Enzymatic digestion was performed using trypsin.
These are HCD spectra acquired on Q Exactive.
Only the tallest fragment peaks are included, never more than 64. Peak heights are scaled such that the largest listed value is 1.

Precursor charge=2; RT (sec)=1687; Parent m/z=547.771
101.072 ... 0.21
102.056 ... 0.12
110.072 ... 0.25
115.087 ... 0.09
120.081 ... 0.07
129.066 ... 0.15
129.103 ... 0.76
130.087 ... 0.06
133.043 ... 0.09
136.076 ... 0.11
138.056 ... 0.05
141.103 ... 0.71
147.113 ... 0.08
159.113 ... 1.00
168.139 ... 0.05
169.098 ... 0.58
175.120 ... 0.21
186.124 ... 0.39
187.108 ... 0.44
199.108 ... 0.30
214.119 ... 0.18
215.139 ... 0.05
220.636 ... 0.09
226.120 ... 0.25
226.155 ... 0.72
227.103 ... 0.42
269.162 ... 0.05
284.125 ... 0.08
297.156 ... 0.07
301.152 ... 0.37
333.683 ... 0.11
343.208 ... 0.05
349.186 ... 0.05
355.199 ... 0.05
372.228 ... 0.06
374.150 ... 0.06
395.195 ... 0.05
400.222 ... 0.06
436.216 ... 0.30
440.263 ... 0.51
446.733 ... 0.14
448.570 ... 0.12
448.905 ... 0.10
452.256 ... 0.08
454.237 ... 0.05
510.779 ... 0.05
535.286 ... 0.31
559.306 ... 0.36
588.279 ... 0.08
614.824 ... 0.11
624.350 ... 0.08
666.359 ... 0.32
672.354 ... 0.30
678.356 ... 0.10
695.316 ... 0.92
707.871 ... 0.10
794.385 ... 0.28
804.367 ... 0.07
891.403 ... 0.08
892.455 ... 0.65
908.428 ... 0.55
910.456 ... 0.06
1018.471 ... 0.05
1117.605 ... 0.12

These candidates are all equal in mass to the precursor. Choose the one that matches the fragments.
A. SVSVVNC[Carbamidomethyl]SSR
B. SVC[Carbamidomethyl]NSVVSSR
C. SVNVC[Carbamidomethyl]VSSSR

The peptide is SVNVC[Carbamidomethyl]VSSSR (C).

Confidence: confident
Peak assignments:
m/z 175.120: y1 +R
m/z 349.186: y3 +SS
m/z 436.216: y4 +S
m/z 535.286: y5 +V
m/z 695.316: y6 +C[Carbamidomethyl]
m/z 794.385: y7 +V
m/z 908.428: y8 +N
m/z 187.108: b2 +SV
m/z 301.152: b3 +N
m/z 400.222: b4 +V
m/z 891.403: y8-NH3
m/z 169.098: b2-H2O
m/z 284.125: b3-NH3
m/z 159.113: a2
m/z 372.228: a4
m/z 374.150: internal NVC[Carbamidomethyl]
m/z 133.043: immonium C(cam)